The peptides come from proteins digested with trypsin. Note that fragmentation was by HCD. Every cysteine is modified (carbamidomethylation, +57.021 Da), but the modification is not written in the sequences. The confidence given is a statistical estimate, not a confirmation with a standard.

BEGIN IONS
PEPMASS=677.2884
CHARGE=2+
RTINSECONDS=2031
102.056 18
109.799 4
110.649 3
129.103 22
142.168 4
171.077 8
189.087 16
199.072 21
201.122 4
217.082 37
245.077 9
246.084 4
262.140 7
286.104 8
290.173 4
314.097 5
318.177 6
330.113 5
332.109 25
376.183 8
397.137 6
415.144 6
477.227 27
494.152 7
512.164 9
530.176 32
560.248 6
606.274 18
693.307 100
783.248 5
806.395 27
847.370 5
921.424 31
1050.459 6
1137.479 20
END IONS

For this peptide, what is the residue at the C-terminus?
K, that is, lysine.

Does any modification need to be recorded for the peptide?
No.

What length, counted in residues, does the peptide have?
12 amino acid residues.

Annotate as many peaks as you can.
a1+ (102.056); y1-H2O+ (129.103); a2+ (189.087); b2-H2O+ (199.072); internal IS (201.122); b2+ (217.082); internal ED (245.077); y2+ (262.140); b3-H2O+ (286.104); internal SED-H2O (314.097); internal SED (332.109); y3+ (376.183); b4-H2O+ (415.144); y4+ (477.227); b5-H2O+ (530.176); y10-H2O++ (560.248); y5+ (606.274); y6+ (693.307); y7+ (806.395); y8+ (921.424); y9+ (1050.459)

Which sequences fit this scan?
ESSEDISETNDK
Probability: 99%

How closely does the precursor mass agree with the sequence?
m/z (calc) = 677.2863; error = +3.2 ppm.

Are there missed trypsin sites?
Missed cleavages: none.

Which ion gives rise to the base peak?
m/z: 693.307 | Ion: y6+ | Description: the last 6 residues (SETNDK), charge 1+

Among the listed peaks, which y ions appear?
y2, y3, y4, y5, y6, y7, y8 and y9.